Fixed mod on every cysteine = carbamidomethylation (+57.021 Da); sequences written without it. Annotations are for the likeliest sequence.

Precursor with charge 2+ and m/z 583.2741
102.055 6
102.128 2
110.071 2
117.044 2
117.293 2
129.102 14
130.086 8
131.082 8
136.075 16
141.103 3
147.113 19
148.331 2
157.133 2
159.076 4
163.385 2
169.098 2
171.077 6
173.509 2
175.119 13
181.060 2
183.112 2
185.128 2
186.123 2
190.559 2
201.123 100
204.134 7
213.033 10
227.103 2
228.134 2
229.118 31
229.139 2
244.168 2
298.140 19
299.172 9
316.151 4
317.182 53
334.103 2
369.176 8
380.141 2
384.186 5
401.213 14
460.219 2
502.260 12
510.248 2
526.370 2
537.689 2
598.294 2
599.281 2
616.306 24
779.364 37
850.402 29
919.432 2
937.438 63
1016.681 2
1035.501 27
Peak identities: 102.055 -> E immonium | 131.082 -> SA-CO internal | 136.075 -> Y immonium | 159.076 -> SA internal | 175.119 -> y1 | 201.123 -> a2 | 227.103 -> PE internal | 229.118 -> b2 | 298.140 -> b3-H2O | 316.151 -> b3 | 369.176 -> b4-H2O | 384.186 -> y3-NH3 | 401.213 -> y3 | 460.219 -> y8-H2O++ | 502.260 -> y4 | 598.294 -> y5-H2O | 599.281 -> y5-NH3 | 616.306 -> y5 | 779.364 -> y6 | 850.402 -> y7 | 919.432 -> y8-H2O | 937.438 -> y8
Match: DLSAYNTPER
Estimated probability: 0.90
Modifications: none | Formula: C49H76N14O19 | Monoisotopic mass: 1164.5411 Da | Mass error: -6.4 ppm | Share of listed intensity explained: 67% | Species: Danio rerio | Neutral mass: 1164.534 Da | Order not fixed by the main ion series: D1-L2, P8-E9

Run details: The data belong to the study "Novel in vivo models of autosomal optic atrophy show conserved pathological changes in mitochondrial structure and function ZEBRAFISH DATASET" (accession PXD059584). The biological material was derived from Danio rerio. Experimental condition: material: larval heads. Peptides were generated by digestion with trypsin. Instrument: Q Exactive. These are deconvoluted peaks, so an ion of higher charge, the precursor included, can appear at its 1+ m/z.